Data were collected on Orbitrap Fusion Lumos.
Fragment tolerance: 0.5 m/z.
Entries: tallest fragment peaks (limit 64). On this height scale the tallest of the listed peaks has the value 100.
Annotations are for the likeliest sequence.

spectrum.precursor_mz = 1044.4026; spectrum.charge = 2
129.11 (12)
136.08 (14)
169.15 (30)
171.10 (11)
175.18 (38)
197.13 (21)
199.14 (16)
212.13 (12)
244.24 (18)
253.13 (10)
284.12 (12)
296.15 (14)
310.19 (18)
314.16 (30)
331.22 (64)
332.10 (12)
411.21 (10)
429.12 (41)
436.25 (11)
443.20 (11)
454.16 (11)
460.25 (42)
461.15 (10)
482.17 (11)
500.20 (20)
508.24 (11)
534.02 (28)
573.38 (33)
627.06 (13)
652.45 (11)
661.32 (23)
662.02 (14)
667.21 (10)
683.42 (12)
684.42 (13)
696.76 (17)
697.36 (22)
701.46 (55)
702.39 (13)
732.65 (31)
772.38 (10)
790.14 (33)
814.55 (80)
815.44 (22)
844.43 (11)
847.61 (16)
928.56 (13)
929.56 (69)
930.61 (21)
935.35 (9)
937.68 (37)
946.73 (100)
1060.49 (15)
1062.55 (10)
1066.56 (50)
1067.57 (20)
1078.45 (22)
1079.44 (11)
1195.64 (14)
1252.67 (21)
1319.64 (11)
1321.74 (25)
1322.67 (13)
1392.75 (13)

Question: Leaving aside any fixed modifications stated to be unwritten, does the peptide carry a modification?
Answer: Yes, it is modified: phosphorylation on S1 and phosphorylation on S7.

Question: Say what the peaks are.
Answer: 814.55 y7+, 929.56 y8+, 331.22 y3+, 701.46 y6+, 1066.56 y9+, 460.25 y4+, 429.12 b4-H3PO4+, 175.18 y1+, 573.38 y5+, 790.14 y15-H3PO4++, 732.65 y14-H3PO4++, 314.16 b3-H3PO4+, 534.02 y9++, 1321.74 y12-H3PO4+, 661.32 y12-H3PO4++, 815.44 y7+ 13C, 930.61 y8+ 13C, 1252.67 y11+, 500.20 b5-H3PO4+, 1067.57 y9+ 13C, 199.14 b2-H3PO4+, 847.61 y16-H3PO4++, 1195.64 y10+, 702.39 y6+ 13C, 1322.67 y12-H3PO4+ 13C, 627.06 y11++, 1392.75 y13-H3PO4+, 684.42 y6-NH3+, 683.42 y6-H2O+, 443.20 y4-NH3+, 461.15 y4+ 13C

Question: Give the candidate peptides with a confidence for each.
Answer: S(ph)EDDAAS(ph)GEHDIQIEGVR
Est. probability: 0.99

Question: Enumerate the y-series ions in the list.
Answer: y1, y3, y4, y5, y6, y7, y8, y9, y10 and y11.

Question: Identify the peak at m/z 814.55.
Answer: The ion y7+ gives the peak at m/z 814.55; it corresponds to the last 7 residues (IQIEGVR), charge 1+.